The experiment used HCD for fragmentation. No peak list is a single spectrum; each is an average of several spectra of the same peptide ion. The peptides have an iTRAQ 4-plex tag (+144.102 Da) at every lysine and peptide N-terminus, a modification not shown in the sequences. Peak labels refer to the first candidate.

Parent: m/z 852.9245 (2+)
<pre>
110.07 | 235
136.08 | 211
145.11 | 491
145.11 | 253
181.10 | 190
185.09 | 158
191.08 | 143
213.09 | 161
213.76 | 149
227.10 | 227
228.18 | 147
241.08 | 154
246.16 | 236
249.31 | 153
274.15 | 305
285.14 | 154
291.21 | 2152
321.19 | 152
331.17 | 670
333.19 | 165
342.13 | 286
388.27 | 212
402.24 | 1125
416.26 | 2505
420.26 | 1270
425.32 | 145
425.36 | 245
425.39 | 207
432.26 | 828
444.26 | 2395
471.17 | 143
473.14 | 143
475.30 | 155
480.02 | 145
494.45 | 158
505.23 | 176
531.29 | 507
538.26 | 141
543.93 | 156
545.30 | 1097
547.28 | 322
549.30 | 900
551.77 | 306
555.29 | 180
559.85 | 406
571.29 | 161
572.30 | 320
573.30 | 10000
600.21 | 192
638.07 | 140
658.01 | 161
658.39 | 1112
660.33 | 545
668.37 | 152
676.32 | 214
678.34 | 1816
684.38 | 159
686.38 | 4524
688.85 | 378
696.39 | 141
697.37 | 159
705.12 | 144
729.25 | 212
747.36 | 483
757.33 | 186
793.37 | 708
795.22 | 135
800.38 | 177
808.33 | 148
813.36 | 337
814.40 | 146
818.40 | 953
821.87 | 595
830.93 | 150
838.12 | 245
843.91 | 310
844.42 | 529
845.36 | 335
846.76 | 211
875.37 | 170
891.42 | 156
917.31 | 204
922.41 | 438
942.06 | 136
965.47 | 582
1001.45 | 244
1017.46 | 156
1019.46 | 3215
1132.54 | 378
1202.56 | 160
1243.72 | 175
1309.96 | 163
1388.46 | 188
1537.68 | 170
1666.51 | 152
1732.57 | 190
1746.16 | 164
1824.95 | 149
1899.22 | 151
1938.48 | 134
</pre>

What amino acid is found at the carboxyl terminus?
K, that is, lysine.

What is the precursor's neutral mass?
Computed: 1703.834 Da. Method: (m/z − 1.00728) × 2.

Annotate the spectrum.
291.21 (y1), 420.26 (y2), 549.30 (y3), 678.34 (y4), 793.37 (y5), 922.41 (y6), 1019.46 (y7), 1132.54 (y8), 274.15 (b1), 331.17 (b2), 444.26 (b3), 573.30 (b4), 686.38 (b5), 402.24 (y2-H2O), 531.29 (y3-H2O), 660.33 (y4-H2O), 1001.45 (y7-H2O), 555.29 (b4-H2O), 668.37 (b5-H2O), 246.16 (a1), 416.26 (a3), 545.30 (a4), 658.39 (a5), 843.91 (precursor-H2O 2+), 844.42 (precursor-NH3 2+), 227.10 (internal PE), 342.13 (internal PED), 471.17 (internal PEDE), 600.21 (internal PEDEE), 729.25 (internal PEDEEE), 145.11 (whole tag)

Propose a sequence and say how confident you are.
EGLELPEDEEEK (confidence 99%)

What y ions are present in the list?
y1, y2, y3, y4, y5, y6, y7 and y8.

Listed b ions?
b1, b2, b3, b4 and b5.

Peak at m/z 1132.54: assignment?
m/z 1132.54 is assigned as y8, that is, the last 8 residues (LPEDEEEK), charge 1+.